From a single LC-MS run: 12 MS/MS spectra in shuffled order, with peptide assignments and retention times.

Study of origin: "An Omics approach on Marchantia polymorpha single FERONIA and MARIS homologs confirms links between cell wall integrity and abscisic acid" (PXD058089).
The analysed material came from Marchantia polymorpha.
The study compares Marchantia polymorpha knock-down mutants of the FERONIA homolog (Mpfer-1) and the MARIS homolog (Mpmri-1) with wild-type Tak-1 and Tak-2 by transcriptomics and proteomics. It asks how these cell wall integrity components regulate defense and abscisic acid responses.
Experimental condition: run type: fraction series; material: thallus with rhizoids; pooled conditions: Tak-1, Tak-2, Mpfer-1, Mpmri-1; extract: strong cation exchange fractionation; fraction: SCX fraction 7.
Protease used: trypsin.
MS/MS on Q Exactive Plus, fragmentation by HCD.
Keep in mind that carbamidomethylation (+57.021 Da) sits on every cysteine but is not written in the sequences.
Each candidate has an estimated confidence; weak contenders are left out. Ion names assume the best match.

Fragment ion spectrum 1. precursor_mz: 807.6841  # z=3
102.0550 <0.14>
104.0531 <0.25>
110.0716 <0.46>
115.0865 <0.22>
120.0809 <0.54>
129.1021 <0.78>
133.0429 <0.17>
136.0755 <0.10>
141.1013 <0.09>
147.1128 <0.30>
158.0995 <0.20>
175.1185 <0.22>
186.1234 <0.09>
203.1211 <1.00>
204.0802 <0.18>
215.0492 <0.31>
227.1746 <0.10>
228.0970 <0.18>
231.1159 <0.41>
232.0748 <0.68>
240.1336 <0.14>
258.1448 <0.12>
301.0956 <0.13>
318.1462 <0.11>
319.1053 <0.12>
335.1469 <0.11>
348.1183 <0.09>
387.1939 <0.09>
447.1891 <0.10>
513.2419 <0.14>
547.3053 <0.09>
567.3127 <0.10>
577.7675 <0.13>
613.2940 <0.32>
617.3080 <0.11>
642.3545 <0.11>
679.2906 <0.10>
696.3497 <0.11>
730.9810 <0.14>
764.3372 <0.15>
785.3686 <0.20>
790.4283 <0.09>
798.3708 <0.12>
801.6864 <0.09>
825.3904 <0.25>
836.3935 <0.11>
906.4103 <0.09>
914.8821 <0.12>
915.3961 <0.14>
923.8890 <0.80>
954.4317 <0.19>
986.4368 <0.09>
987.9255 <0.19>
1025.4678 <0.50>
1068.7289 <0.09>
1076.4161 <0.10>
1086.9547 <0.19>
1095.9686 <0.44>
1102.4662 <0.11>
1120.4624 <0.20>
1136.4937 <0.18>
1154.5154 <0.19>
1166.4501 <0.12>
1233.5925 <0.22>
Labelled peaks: E immonium (102.0550); M immonium (104.0531); F immonium (120.0809); y1-H2O (129.1021); Y immonium (136.0755); y1 (147.1128); a2 (203.1211); b2 (231.1159); y2-H2O (258.1448); b3 (318.1462); b4 (447.1891); y8++ (513.2419); y4 (567.3127); y9++ (577.7675); y5 (696.3497); y18+++ (730.9810); b7-H2O (785.3686); precursor-H2O+++ (801.6864); y6 (825.3904); y15-H2O++ (914.8821); y15++ (923.8890); y7 (954.4317); y16++ (987.9255); y8 (1025.4678); y18-H2O++ (1086.9547); y18++ (1095.9686); b10-H2O (1102.4662); b10 (1120.4624); y9-H2O (1136.4937); y9 (1154.5154)
Top hit: MVSEKPMDDSFEAEEEKYEK
Confidence in the match: confident
Retention time: 62.3 min

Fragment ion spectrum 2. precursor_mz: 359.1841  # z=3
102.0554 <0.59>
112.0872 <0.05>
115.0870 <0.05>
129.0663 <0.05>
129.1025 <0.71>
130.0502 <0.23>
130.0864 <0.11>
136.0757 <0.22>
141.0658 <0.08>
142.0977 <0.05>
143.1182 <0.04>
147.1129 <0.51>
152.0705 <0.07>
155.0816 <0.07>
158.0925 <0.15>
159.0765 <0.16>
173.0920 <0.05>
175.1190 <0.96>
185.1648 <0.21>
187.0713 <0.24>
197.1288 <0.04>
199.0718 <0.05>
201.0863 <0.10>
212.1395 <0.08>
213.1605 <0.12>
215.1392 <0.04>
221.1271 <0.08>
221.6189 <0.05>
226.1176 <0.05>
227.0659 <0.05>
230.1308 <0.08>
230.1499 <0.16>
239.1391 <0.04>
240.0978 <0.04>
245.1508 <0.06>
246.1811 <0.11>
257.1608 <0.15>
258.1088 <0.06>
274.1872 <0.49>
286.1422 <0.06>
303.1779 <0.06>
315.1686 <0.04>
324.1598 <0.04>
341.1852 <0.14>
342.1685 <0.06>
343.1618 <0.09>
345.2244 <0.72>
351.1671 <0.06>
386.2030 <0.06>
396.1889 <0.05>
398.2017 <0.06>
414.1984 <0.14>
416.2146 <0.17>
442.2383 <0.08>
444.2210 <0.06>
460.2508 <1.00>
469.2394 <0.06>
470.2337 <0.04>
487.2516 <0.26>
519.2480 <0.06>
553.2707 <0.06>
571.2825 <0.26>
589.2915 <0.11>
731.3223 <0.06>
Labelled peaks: E immonium (102.0554); R-NH3 immonium (112.0872); y1-NH3 (158.0925); int GE-CO (159.0765); int EA-CO (173.0920); y1 (175.1190); int GE (187.0713); int EA (201.0863); b2-H2O (212.1395); b2 (230.1499); int GEA-H2O (240.0978); y2-NH3 (257.1608); int GEA (258.1088); y2 (274.1872); y5-H2O++ (286.1422); int KGE (315.1686); y3 (345.2244); int KGEA (386.2030); b4-H2O (398.2017); b4 (416.2146); y4-H2O (442.2383); y4 (460.2508); b5-H2O (469.2394); b5 (487.2516); y5-H2O (571.2825); y5 (589.2915); b7 (731.3223)
Top hit: TKGEAEDAVR
Confidence in the match: confident
Retention time: 6.5 min

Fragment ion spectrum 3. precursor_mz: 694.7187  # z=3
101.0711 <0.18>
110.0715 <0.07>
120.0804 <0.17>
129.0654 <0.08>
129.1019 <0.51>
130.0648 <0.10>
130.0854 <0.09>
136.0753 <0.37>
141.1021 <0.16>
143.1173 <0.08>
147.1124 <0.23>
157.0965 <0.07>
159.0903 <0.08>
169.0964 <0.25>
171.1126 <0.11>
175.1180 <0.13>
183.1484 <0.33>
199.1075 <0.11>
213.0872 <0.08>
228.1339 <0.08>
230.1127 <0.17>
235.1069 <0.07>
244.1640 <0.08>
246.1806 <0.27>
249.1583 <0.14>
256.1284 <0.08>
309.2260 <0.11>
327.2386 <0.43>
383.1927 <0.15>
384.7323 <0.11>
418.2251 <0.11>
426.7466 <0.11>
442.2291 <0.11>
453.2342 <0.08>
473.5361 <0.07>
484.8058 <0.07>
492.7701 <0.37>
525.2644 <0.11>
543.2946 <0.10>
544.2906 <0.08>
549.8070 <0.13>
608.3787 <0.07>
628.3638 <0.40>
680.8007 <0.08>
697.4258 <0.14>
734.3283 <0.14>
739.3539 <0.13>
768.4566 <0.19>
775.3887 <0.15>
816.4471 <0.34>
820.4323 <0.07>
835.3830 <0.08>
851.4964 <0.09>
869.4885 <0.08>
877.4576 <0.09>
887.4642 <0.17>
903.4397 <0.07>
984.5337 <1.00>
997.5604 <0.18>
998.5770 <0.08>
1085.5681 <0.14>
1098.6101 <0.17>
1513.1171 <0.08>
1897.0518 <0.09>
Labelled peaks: Q immonium (101.0711); y1-H2O (129.1019); y1-NH3 (130.0854); int PA-CO (141.1021); int LG-CO (143.1173); y1 (147.1124); int PA (169.0964); int LG (171.1126); int PT (199.1075); int TQ (230.1127); y2 (246.1806); int PAS (256.1284); b3-H2O (309.2260); b3 (327.2386); int PLGD (383.1927); b8++ (384.7323); y4 (418.2251); b9-NH3++ (426.7466); int PTTAA (442.2291); y10++ (492.7701); y11++ (543.2946); b11++ (549.8070); b6-H2O (608.3787); y6 (628.3638); b7 (697.4258); b8 (768.4566); y8 (816.4471); b9-H2O (851.4964); y10 (984.5337); b10 (997.5604); y11 (1085.5681); b11 (1098.6101)
Top hit: KVVPTTAATQTPASTPLGDVK
Confidence in the match: confident
Retention time: 58.6 min

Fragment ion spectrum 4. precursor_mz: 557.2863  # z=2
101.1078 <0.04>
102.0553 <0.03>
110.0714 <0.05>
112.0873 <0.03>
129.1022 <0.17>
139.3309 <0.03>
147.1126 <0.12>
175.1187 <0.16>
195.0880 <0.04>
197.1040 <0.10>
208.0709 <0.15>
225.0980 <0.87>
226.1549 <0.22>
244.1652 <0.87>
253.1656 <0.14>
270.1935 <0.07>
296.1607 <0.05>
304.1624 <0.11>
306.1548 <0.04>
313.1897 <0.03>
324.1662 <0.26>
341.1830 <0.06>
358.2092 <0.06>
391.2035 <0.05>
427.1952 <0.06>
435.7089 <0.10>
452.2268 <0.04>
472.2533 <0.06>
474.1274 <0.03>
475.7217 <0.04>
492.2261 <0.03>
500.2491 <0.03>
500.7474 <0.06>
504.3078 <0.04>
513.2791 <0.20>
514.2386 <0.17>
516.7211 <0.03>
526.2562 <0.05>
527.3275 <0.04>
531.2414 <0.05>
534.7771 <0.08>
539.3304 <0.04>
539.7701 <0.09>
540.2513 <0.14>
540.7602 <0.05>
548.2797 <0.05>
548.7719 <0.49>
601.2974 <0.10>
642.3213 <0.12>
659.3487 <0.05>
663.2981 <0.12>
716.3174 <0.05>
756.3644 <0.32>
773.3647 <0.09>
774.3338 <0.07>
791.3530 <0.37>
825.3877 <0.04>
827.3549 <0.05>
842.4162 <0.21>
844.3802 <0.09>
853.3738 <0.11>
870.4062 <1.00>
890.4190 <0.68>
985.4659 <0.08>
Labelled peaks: K immonium (101.1078); E immonium (102.0553); R-NH3 immonium (112.0873); y1-H2O (129.1022); y1 (147.1126); y2-H2O (226.1549); y2 (244.1652); b2-NH3 (253.1656); b2 (270.1935); y3-NH3 (341.1830); y3 (358.2092); b7-NH3++ (427.1952); b7++ (435.7089); y4 (472.2533); b8-NH3++ (475.7217); y8-NH3++ (492.2261); y8++ (500.7474); b4 (513.2791); precursor-H2O++ (548.2797); precursor-NH3++ (548.7719); y5 (601.2974); b5 (642.3213); y6 (716.3174); b6 (756.3644); y7-NH3 (827.3549); a7 (842.4162); y7 (844.3802); b7-NH3 (853.3738); b7 (870.4062)
Top hit: LRQDENNPK
Confidence in the match: confident
Retention time: 5.0 min

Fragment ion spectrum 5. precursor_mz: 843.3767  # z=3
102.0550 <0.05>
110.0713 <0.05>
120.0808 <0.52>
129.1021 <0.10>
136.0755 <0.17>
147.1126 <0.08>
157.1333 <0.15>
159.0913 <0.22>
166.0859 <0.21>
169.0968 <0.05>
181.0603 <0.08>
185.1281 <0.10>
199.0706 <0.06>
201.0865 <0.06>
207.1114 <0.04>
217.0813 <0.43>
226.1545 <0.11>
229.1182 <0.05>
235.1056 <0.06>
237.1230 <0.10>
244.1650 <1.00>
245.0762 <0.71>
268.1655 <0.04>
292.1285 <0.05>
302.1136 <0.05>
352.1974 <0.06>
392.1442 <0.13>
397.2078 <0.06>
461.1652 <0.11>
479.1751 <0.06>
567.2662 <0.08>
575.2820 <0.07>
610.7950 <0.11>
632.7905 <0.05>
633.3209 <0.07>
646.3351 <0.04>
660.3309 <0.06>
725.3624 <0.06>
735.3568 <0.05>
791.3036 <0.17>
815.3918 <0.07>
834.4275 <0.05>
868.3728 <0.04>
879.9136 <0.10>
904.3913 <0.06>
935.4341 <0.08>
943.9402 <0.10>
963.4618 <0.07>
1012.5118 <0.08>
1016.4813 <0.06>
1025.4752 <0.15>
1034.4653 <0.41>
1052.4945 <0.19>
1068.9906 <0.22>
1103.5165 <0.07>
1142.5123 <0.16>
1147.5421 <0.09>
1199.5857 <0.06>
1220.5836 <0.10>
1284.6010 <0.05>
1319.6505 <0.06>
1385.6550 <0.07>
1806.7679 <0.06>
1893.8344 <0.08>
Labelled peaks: E immonium (102.0550); H immonium (110.0713); F immonium (120.0808); y1-H2O (129.1021); Y immonium (136.0755); y1 (147.1126); int FS-CO (207.1114); a2 (217.0813); y2-H2O (226.1545); int FS (235.1056); y2 (244.1650); b2 (245.0762); int YQ (292.1285); int ITH (352.1974); b3 (392.1442); b4-H2O (461.1652); b4 (479.1751); y6 (646.3351); y14++ (815.3918); y15++ (879.9136); y16-NH3++ (935.4341); y16++ (943.9402); y17++ (1025.4752); y9 (1034.4653); y18++ (1068.9906); y19++ (1142.5123); y10 (1147.5421); y11 (1284.6010); y12 (1385.6550)
Top hit: DEFSYQEMITHLPMCSVTDPK
Confidence in the match: confident
Retention time: 88.9 min

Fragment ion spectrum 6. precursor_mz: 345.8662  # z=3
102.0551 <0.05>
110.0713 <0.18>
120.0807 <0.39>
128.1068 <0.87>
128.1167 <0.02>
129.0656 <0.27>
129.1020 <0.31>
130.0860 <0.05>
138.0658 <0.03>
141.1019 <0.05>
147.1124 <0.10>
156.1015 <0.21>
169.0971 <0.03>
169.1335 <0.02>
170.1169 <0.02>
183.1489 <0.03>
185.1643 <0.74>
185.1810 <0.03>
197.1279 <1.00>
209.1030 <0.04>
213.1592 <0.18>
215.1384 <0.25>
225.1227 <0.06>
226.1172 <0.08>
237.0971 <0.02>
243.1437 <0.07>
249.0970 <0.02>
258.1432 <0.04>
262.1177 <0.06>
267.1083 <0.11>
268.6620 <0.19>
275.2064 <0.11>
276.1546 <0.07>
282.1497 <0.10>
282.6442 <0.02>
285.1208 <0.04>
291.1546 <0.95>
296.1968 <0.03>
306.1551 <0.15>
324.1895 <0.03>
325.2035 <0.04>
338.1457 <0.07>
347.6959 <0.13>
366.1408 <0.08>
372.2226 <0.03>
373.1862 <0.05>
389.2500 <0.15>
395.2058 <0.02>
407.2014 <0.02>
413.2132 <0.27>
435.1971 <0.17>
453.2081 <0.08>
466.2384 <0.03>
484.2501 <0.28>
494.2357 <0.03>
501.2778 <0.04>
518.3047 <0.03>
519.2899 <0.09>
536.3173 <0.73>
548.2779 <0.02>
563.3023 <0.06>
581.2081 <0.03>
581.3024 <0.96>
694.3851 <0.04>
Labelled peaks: a1 (102.0551); H immonium (110.0713); y1-H2O (129.1020); y1-NH3 (130.0860); y1 (147.1124); a2 (215.1384); b2-H2O (225.1227); y2-H2O (258.1432); y2 (276.1546); y5-H2O++ (282.1497); y5-NH3++ (282.6442); y5++ (291.1546); int PAH (306.1551); b3-H2O (324.1895); int AHE (338.1457); y6++ (347.6959); y3-H2O (395.2058); y3 (413.2132); int PAHE (435.1971); y4-H2O (466.2384); y4 (484.2501); y5 (581.3024); y6 (694.3851)
Top hit: EIVLPAHEK
Confidence in the match: confident
Retention time: 34.1 min

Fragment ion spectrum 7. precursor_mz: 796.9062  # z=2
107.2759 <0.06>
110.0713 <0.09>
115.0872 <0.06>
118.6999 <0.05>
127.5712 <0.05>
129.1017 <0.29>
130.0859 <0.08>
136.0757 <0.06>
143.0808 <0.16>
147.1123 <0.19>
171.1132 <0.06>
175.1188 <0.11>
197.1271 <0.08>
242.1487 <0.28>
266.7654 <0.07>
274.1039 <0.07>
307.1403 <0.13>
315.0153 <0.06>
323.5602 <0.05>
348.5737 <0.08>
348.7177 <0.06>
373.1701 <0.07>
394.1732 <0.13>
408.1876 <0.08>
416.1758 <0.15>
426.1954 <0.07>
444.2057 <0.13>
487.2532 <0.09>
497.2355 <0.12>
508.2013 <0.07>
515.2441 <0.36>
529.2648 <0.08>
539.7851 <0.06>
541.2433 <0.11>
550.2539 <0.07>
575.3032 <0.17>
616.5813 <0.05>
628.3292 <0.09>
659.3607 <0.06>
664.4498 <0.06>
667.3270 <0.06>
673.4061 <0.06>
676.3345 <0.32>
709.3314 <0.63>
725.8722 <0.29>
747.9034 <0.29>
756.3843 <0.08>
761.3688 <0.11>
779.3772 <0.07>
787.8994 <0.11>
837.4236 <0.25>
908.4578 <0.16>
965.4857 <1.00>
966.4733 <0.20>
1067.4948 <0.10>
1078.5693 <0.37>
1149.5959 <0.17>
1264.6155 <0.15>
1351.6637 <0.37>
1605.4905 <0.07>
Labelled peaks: a2 (115.0872); y1-H2O (129.1017); y1-NH3 (130.0859); b2 (143.0808); y1 (147.1123); int AV (171.1132); b3 (242.1487); int SDA (274.1039); y2 (307.1403); int AVSD (373.1701); y3 (394.1732); b5-H2O (426.1954); b5 (444.2057); b6-H2O (497.2355); b6 (515.2441); y10++ (539.7851); y4 (541.2433); y11++ (575.3032); b7 (628.3292); y13-H2O++ (667.3270); y13++ (676.3345); y6 (709.3314); y14++ (725.8722); b9 (756.3843); precursor-H2O++ (787.8994); y7 (837.4236); y8 (908.4578); y9 (965.4857); y10 (1078.5693); y11 (1149.5959); y12 (1264.6155); y13 (1351.6637)
Top hit: AAVSDAIGAKPAFSCK
Confidence in the match: confident
Retention time: 52.1 min

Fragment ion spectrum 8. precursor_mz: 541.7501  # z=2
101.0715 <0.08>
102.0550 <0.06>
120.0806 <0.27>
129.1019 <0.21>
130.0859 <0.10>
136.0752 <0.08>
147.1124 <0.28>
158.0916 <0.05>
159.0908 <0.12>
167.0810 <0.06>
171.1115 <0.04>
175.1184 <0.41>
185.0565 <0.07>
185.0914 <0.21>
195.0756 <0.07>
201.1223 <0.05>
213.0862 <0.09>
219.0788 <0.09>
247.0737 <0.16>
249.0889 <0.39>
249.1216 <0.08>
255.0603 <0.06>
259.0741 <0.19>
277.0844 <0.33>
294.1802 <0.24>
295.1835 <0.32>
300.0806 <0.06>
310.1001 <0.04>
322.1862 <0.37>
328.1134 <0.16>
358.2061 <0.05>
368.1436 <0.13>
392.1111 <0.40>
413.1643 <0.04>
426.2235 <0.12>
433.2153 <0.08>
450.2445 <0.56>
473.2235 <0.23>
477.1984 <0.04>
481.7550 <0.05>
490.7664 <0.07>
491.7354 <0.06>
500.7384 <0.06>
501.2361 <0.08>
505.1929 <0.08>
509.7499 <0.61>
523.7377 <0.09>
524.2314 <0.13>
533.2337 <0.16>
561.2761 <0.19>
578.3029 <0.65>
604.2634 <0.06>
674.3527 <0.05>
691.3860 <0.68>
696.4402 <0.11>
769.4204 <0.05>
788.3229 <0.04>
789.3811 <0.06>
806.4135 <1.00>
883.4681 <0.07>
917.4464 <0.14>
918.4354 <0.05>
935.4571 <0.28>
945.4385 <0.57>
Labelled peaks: Q immonium (101.0715); E immonium (102.0550); F immonium (120.0806); y1-NH3 (158.0916); y1 (175.1184); b2-CH4SO (213.0862); a2 (249.0889); b2-H2O (259.0741); b2 (277.0844); y2 (322.1862); b3-CH4SO (328.1134); b3 (392.1111); y3-NH3 (433.2153); y3 (450.2445); a4 (477.1984); b4 (505.1929); precursor-CH4SO++ (509.7499); precursor-NH3++ (533.2337); y4-NH3 (561.2761); y4 (578.3029); y5 (691.3860); y6-NH3 (789.3811); y6 (806.4135); y7-H2O (917.4464); y7-NH3 (918.4354); y7 (935.4571)
Top hit: M(+15.99)EDLQQFR
Confidence in the match: confident
Retention time: 42.5 min

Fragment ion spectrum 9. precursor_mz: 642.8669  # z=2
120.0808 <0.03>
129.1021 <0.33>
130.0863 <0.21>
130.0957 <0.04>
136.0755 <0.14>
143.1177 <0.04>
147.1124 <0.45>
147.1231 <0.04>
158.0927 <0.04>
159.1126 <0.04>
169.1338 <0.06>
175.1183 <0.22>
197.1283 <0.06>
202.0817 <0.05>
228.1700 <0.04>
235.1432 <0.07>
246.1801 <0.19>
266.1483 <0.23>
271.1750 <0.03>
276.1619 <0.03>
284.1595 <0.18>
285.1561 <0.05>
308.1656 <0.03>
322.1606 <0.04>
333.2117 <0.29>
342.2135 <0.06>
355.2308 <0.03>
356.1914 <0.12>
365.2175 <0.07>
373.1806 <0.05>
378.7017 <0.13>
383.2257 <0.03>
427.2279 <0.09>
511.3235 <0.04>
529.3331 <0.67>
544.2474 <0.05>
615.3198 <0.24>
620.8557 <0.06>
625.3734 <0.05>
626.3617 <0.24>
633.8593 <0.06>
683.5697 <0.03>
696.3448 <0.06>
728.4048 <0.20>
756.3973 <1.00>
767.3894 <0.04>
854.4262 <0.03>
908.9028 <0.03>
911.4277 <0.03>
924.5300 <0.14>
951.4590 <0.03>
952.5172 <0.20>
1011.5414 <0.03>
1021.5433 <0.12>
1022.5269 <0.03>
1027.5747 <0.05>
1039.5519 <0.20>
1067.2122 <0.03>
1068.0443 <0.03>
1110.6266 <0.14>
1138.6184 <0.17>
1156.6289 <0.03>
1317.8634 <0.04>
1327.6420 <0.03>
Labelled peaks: y1-H2O (129.1021); y1-NH3 (130.0863); y1 (147.1124); int PV-CO (169.1338); int PV (197.1283); y2-H2O (228.1700); y2 (246.1801); int PVS-H2O (266.1483); int PVS (284.1595); b6++ (322.1606); y3 (333.2117); b3 (373.1806); b7++ (378.7017); int PVSV (383.2257); b8++ (427.2279); y5-H2O (511.3235); y5 (529.3331); b5 (544.2474); precursor-H2O++ (633.8593); a7 (728.4048); b7 (756.3973); b9 (952.5172); b10-H2O (1021.5433); b10-NH3 (1022.5269); y10 (1027.5747); b10 (1039.5519); a11 (1110.6266); b11 (1138.6184)
Top hit: TRDGNVIPVSVK
Confidence in the match: confident
Retention time: 44.5 min

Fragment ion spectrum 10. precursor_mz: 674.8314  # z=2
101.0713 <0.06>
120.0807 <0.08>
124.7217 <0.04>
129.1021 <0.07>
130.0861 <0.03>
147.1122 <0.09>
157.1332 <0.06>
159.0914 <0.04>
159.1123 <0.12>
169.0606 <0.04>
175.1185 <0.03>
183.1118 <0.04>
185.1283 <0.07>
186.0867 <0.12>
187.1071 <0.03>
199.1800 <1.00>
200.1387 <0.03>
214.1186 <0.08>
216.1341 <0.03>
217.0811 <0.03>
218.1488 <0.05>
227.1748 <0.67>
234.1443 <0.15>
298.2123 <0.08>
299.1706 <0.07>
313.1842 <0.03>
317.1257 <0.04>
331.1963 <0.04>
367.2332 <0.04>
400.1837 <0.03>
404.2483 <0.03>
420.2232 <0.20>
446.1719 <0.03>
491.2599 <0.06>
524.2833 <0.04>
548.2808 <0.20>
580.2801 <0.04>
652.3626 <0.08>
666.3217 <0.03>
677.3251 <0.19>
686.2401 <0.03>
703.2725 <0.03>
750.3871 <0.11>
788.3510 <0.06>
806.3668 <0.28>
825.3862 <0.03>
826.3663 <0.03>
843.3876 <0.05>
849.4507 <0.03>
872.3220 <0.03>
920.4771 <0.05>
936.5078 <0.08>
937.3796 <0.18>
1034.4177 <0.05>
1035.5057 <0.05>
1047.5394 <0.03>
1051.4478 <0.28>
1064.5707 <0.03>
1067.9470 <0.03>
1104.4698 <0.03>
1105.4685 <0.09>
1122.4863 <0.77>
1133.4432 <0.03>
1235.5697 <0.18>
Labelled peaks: y1-H2O (129.1021); y1-NH3 (130.0861); y1 (147.1122); int LA-CO (157.1332); W immonium (159.0914); int LA (185.1283); int AN (186.0867); a2 (199.1800); y2-H2O (216.1341); b2 (227.1748); y2 (234.1443); b3 (298.2123); int LAN (299.1706); int ANM (317.1257); y3 (420.2232); int ANME (446.1719); y4 (491.2599); y5 (548.2808); precursor-NH3++ (666.3217); y6 (677.3251); y7-H2O (788.3510); y7 (806.3668); y9-NH3 (1034.4177); y9 (1051.4478); y10-H2O (1104.4698); y10-NH3 (1105.4685); y10 (1122.4863); y11 (1235.5697)
Top hit: ILANMEEGAWSK
Confidence in the match: confident
Likely also present: ENNKNTAALQGNITFSVAK, charge 3, m/z 674.02; its peaks: y2 (218.1488); y4 (404.2483); y6 (652.3626); b8 (843.3876); y9 (936.5078); y10 (1064.5707)
Retention time: 67.1 min

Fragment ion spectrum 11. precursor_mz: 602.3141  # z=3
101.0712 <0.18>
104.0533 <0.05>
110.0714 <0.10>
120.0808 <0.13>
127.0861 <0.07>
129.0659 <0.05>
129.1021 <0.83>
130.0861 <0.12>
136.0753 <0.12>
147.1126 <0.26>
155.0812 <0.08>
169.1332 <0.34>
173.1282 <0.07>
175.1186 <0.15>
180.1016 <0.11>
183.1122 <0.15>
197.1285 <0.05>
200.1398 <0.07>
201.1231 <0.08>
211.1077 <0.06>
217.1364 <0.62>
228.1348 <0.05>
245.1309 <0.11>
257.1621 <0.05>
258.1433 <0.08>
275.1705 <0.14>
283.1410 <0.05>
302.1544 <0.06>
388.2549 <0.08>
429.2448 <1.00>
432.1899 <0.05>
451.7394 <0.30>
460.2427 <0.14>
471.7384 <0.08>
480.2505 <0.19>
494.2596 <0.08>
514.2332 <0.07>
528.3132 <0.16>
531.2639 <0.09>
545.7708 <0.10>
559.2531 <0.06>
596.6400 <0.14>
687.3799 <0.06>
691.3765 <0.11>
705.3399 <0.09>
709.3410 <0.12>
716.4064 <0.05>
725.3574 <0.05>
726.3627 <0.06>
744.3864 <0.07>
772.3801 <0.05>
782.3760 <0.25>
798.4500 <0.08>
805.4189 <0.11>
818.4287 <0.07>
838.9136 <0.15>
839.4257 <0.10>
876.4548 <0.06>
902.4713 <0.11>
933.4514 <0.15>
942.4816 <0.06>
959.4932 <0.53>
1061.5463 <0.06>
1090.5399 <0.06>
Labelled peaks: Q immonium (101.0712); y1-H2O (129.1021); y1-NH3 (130.0861); y1 (147.1126); y2-H2O (257.1621); y2-NH3 (258.1433); y2 (275.1705); y3 (388.2549); b9++ (494.2596); precursor-NH3+++ (596.6400); y6 (705.3399); b13++ (709.3410); b7 (744.3864); y14++ (782.3760); y7 (818.4287); y15++ (838.9136); y8 (933.4514); y9 (1061.5463)
Top hit: KLSSDNVKDLSDDIQK
Confidence in the match: confident
Retention time: 50.5 min

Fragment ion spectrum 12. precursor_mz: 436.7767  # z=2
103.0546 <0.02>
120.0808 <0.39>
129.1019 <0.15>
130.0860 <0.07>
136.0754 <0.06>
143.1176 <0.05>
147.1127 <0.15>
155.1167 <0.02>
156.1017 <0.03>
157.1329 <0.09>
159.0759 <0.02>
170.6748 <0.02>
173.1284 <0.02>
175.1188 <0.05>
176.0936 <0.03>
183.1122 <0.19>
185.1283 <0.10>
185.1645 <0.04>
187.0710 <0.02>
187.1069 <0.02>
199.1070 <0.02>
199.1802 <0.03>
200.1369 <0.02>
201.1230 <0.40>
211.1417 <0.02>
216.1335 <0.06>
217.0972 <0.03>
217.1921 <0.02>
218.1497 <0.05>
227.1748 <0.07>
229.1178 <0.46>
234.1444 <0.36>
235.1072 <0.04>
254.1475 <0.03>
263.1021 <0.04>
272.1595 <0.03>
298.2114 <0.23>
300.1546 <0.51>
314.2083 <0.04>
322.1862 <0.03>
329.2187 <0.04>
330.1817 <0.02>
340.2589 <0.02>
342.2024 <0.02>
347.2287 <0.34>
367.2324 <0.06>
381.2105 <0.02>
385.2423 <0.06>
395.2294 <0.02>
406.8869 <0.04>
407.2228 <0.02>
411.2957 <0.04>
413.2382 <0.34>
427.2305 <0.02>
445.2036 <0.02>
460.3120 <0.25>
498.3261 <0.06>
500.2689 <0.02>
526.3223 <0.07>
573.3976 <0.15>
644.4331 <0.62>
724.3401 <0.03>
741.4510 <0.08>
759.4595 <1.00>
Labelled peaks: y1-H2O (129.1019); y1-NH3 (130.0860); y1 (147.1127); int AL-CO (157.1329); int DA-CO (159.0759); int AL (185.1283); int DA (187.0710); int LL-CO (199.1802); a2 (201.1230); y2-H2O (216.1335); int LL (227.1748); b2 (229.1178); y2 (234.1444); a3 (272.1595); int ALL (298.2114); b3 (300.1546); y6-NH3++ (314.2083); y3-H2O (329.2187); int LLL (340.2589); y3 (347.2287); a4 (385.2423); b4-H2O (395.2294); int ALLL (411.2957); b4 (413.2382); y4 (460.3120); a5 (498.3261); b5 (526.3223); y5 (573.3976); y6 (644.4331); y7-H2O (741.4510); y7 (759.4595)
Top hit: IDALLLSK
Confidence in the match: confident
Retention time: 65.7 min